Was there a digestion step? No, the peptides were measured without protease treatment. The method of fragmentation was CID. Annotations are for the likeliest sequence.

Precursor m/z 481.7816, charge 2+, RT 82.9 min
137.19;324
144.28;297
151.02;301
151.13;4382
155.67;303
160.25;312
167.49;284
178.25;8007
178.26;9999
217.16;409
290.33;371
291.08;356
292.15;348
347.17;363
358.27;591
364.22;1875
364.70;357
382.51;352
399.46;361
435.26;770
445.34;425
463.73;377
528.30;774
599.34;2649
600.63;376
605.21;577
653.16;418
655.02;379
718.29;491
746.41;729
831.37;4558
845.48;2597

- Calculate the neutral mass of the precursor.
  From (m/z − 1.00728) × 2 we get 961.549 Da.

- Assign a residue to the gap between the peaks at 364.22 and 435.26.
  The interval measures 71.04 and matches alanine (A), residue mass 71.04.

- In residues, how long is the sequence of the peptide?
  Its length is 9 residues.

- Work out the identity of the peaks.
  y2 +VV = 217.16 | y3 +F = 364.22 | y4 +A = 435.26 | b5 = 528.30 | b6 +A = 599.34 | b7 +F = 746.41 | b8 +V = 845.48

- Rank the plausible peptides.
  ALTEIAFVV 99%

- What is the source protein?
  Ral GTPase-activating protein subunit beta (RALGAPB, Q86X10), residues 1257 to 1265.

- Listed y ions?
  y2, y3 and y4.